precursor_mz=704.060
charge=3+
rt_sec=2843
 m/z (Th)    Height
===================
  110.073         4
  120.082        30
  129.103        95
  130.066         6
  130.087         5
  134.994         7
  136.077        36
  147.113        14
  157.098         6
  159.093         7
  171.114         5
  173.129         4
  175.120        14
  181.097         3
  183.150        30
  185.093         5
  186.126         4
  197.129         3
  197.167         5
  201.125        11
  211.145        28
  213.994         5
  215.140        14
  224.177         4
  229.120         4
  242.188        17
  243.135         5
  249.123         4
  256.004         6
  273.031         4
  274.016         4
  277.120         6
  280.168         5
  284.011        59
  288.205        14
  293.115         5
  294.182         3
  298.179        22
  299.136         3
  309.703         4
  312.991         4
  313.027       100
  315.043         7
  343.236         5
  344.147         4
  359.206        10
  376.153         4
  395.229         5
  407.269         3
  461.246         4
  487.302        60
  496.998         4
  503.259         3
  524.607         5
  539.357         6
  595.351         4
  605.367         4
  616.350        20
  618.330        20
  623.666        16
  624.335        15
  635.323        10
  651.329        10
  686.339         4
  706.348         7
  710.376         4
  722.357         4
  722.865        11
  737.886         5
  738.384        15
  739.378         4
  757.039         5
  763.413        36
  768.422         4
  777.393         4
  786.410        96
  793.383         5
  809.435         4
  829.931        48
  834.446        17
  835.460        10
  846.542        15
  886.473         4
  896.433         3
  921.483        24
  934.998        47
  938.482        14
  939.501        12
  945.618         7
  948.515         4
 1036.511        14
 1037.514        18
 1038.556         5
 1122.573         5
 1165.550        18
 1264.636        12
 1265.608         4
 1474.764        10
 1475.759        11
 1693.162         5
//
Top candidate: KLPLSPPLVEDSAFEPSRK 0.99
Elemental formula: C96H156N24O29
Theoretical neutral mass: 2109.1470 Da
Matched intensity: 51%
Observed mass: 2109.158 Da
Matched peaks: immonium F at 120.08, y1-H2O at 129.10, y1-NH3 at 130.09, y1 at 147.11, b2-H2O at 224.18, b2 at 242.19, internal PLS-H2O at 280.17, internal PLS at 298.18, b6-H2O++ at 309.70, internal VED at 344.15, internal PLSP at 395.23, internal PPLV at 407.27, y8++ at 461.25, y4 at 487.30, b5 at 539.36, b11++ at 595.35, internal PLSPPL at 605.37, y5 at 616.35, y17+++ at 623.67, y13++ at 737.89, y6 at 763.41, y14++ at 786.41, y15++ at 829.93, y7 at 834.45, b8 at 846.54, y16++ at 886.47, y8 at 921.48, y17++ at 935.00, b9 at 945.62, y9 at 1036.51, y10 at 1165.55, y11 at 1264.64, y13 at 1474.76, y13 M+1 at 1475.76

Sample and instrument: Taxonomy: Homo sapiens. Peptide fragmentation: HCD.